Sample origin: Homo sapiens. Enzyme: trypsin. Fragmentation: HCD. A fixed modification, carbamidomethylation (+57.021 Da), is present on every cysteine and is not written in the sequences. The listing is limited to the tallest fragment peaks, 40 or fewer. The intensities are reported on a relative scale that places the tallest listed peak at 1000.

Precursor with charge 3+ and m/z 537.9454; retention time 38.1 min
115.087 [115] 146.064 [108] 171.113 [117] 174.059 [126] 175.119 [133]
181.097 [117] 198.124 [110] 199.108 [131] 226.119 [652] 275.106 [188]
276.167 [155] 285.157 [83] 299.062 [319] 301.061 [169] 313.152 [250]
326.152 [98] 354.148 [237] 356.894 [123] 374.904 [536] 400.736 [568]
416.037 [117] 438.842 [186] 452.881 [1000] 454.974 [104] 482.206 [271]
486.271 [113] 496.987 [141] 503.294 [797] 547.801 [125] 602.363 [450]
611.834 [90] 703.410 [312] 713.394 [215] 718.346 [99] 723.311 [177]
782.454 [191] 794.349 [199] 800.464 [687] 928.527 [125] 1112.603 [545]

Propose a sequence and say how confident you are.
* (ac)-MTPQPSGAPTVQVTR: 0.99

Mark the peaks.
ion	m/z
a1	146.06
int TP-CO	171.11
b1	174.06
y1	175.12
int TP-H2O	181.10
int PQ-CO	198.12
int TP	199.11
int PQ	226.12
b2	275.11
y2	276.17
int QPS	313.15
b3-H2O	354.15
y7^2+	400.74
b4-H2O	482.21
y4-NH3	486.27
y4	503.29
y11-H2O^2+	547.80
y5	602.36
y12-H2O^2+	611.83
y6	703.41
b7-H2O	723.31
y7-H2O	782.45
b8-H2O	794.35
y7	800.46
y9	928.53
y11	1112.60